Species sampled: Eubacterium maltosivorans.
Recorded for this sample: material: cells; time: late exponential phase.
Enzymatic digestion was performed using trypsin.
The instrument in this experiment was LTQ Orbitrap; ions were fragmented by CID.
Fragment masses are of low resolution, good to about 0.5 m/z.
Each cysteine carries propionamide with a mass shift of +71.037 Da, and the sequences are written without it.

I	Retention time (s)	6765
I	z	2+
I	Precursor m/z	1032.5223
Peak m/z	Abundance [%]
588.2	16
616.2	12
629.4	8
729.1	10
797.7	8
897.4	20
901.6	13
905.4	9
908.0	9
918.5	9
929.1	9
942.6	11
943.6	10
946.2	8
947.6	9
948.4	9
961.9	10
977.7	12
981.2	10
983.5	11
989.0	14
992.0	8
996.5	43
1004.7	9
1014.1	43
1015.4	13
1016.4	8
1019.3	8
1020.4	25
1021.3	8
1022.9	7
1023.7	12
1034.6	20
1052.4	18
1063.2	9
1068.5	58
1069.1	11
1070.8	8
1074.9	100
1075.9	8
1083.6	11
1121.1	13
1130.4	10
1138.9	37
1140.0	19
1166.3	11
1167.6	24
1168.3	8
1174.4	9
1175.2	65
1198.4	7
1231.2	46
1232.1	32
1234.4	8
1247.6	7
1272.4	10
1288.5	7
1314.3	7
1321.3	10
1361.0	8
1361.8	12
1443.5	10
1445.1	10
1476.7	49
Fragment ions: 1068.5 y9; 1476.7 y13; 996.5 b9; 1167.6 y10; 897.4 b8; 588.2 b5; 901.6 y16(2+); 1361.8 y12-H2O; 1023.7 prec-H2O(2+); 629.4 y5
Leading candidate: M(ox)DPEVPLVVPEVNPEDLR (highly likely)
Modified residues: oxidation on M1; Molecular formula: C90H146N22O31S; Theoretical neutral mass: 2063.0245 Da; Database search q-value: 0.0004; Measured neutral mass: 2063.030 Da; Order not fixed by the main ion series: M1-D2, P3-V5, P6-V8, P10-N13, P14-R18